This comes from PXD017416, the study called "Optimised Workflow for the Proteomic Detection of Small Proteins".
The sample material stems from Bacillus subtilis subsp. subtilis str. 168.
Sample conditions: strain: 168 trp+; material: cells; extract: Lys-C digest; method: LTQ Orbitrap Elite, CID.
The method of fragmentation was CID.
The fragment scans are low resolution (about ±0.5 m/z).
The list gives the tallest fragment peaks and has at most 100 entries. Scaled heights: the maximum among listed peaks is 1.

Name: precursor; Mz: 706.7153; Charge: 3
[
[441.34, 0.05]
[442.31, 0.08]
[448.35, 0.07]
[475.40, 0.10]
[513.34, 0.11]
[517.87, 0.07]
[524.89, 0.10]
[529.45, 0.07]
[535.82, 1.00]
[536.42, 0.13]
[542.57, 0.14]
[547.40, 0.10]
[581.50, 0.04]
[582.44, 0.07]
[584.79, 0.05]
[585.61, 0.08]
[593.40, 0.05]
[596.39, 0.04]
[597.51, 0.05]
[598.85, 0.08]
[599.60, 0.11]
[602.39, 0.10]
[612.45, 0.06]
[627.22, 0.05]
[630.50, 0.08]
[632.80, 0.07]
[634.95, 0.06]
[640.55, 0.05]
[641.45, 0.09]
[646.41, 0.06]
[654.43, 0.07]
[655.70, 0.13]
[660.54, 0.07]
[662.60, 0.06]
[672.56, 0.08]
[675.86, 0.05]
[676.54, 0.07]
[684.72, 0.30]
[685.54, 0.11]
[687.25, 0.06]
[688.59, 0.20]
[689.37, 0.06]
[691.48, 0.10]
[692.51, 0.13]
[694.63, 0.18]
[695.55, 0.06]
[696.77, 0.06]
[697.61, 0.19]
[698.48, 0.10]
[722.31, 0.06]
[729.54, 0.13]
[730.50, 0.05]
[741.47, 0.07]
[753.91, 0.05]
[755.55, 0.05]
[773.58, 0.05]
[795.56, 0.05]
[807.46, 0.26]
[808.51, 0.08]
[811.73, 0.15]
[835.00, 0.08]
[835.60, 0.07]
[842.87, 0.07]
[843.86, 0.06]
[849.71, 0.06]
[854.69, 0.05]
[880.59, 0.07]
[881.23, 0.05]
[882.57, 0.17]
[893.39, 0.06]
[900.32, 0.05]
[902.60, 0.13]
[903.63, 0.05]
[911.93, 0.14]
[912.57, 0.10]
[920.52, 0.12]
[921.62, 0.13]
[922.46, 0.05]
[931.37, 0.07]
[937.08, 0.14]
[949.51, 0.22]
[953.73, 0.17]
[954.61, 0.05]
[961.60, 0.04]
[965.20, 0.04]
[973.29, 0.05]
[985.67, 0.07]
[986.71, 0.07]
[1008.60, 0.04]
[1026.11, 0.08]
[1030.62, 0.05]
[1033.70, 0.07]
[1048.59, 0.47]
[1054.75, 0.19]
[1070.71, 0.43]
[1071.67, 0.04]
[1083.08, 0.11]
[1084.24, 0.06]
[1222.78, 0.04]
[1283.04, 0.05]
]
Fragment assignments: 529.45 [y5], 630.50 [y6 +T], 729.54 [y7 +V], 1070.71 [y10 +PDE], 535.82 [y10^2], 585.61 [y11^2 +V], 949.51 [b8], 475.40 [b8^2], 1048.59 [b9 +V], 524.89 [b9^2], 937.08 [b17^2], 697.61 [y13-H2O^2], 730.50 [y7+i], 1071.67 [y10+i]
Best candidate: [Carbamyl]-SYIDKGELVPDEVTIGIVK (45%) or SYIDK[Carbamyl]GELVPDEVTIGIVK (35%)
Same sequence; the site is what is uncertain.